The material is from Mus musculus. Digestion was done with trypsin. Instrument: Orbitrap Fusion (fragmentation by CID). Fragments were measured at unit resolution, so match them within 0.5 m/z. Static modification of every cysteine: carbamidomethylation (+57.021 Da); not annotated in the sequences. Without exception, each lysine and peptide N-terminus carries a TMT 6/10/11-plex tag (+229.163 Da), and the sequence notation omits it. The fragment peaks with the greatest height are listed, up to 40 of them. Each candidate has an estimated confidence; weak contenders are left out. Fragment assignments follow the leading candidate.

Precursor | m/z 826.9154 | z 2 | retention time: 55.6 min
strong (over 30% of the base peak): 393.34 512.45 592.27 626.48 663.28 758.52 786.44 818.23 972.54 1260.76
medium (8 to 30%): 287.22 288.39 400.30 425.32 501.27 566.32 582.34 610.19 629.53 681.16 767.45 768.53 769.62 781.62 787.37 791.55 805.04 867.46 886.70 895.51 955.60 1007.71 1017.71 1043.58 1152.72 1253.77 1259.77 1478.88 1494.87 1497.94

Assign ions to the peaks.
y_3+ +FRA = 393.34, y_6+ +MNE = 767.45, y_7+ +Q = 895.51, y_9+ +QE = 1152.72, y_10+ +T = 1253.77, b_1+ +G = 287.22, b_2+ +I = 400.30, b_4+ +TQ = 629.53, b_5+ +E = 758.52, b_6+ +Q = 886.70, b_7+ +M = 1017.71, b_9+ +NE = 1260.76, precursor-H2O++ = 818.23

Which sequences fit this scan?
GITQEQMNEFRA
Confidence: near certain, 99%